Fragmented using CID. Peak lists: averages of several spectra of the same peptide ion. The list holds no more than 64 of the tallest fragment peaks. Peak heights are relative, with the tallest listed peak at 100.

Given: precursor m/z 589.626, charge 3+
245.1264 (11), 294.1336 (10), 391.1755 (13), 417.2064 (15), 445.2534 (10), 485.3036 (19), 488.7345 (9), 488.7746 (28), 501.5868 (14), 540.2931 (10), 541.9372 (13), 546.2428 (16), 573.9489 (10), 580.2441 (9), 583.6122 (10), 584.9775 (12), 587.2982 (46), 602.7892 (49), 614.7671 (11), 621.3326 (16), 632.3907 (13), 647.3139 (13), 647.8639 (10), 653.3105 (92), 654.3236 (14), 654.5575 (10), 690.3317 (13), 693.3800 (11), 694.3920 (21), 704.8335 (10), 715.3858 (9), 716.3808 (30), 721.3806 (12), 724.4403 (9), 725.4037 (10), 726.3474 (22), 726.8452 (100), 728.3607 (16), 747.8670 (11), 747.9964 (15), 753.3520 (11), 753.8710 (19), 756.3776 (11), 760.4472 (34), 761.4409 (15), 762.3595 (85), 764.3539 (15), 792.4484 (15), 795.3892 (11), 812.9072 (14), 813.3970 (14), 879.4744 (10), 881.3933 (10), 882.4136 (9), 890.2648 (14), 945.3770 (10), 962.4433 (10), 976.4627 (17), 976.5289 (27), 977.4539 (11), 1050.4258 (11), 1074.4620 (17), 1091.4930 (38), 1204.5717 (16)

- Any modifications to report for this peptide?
  Yes, specifically carbamidomethylation on C9.

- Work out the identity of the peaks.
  {"391.1755": "y3 +EDK", "587.2982": "y5 +PV", "715.3858": "y6 +K", "976.4627": "y8 +C[Carbamidomethyl]T", "488.7345": "y8 2+", "1091.4930": "y9 +D", "546.2428": "y9 2+", "1204.5717": "y10 +I", "602.7892": "y10 2+", "653.3105": "y11 2+ +T", "726.8452": "y12 2+ +F", "762.3595": "y13 2+ +A", "753.3520": "b14 2+", "1074.4620": "y9-NH3", "583.6122": "precursor-H2O 3+", "977.4539": "y8 isotope"}

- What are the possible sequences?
  1. GSVAFTIDC[Carbamidomethyl]TKPVEDK, very high, 99%

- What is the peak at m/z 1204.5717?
  Ion y10 is the peak at m/z 1204.5717: the last 10 residues (IDCTKPVEDK), charge 1+.

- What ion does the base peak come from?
  Ion y12 2+ is the peak at m/z 726.8452: the last 12 residues (FTIDCTKPVEDK), charge 2+.

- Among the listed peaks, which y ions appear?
  y3, y5, y6, y8, y9, y10, y11, y12 and y13.